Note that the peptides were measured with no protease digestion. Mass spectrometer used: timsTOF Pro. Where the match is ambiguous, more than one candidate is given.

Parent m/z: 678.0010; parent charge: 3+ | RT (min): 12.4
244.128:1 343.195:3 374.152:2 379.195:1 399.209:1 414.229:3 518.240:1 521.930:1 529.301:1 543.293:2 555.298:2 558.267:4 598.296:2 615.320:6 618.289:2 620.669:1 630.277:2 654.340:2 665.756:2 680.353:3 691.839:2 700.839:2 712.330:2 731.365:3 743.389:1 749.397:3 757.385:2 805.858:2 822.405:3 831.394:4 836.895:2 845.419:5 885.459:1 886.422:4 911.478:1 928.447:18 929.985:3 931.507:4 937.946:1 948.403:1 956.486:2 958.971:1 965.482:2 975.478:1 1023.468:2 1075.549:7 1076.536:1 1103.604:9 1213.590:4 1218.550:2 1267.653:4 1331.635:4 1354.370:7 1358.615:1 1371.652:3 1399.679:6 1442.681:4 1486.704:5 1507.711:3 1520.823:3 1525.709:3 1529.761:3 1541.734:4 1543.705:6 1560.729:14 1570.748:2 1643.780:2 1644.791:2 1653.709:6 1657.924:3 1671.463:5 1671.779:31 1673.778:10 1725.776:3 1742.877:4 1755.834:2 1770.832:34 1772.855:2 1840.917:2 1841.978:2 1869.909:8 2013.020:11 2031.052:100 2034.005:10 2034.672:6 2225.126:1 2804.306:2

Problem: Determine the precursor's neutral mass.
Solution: 2030.981 Da, where the mass equals 3 times (m/z − 1.00728).

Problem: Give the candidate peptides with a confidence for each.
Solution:
1) TQLAPHTPHETWSGQVVGS, probability 99%

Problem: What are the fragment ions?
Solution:
244.128 → y3-H2O+
343.195 → b3+
414.229 → b4+
598.296 → b11-H2O++
615.320 → y7-H2O+
691.839 → b12-NH3++
749.397 → b7+
836.895 → y16-NH3++
845.419 → y16++
965.482 → b9-H2O+
1213.590 → b11+
1399.679 → b12+
1486.704 → b13+
1525.709 → b14-H2O+
1543.705 → b14+
1643.780 → a15+
1644.791 → a15+ iso1
1671.779 → b15+
1770.832 → b16+
1869.909 → b17+

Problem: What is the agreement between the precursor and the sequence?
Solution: The mass error is +0.1 ppm, as the calculated m/z is 678.0009.

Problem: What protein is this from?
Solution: Cold shock domain-containing protein C2 (Csdc2, Q91YQ3), residues 136 to 154.

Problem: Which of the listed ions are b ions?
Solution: b3, b4, b7, b11, b12, b13, b14, b15, b16 and b17.

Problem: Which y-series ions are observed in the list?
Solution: y16.